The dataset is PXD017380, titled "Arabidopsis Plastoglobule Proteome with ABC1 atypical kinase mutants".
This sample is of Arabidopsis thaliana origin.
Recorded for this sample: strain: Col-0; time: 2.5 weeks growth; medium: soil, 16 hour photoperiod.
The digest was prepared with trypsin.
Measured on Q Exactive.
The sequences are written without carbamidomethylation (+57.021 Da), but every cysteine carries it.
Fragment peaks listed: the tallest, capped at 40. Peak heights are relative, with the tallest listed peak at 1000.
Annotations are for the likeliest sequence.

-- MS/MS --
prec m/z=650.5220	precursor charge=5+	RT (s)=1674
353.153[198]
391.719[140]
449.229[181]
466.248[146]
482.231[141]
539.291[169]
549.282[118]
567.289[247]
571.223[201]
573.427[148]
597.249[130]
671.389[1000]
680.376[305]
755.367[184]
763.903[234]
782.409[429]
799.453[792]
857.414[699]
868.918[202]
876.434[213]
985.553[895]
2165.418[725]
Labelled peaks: y6+ at 671.39, y9+ at 985.55, y7+ at 799.45, y7-NH3+ at 782.41, b6+ at 680.38, b5+ at 567.29, y14++ at 763.90, b21+++ at 755.37, b9-H2O++ at 466.25, y7-NH3++ at 391.72, b5-H2O+ at 549.28
Best candidate: TLQSHIPGDDADTEKNPEESVSVQGVDRPK, low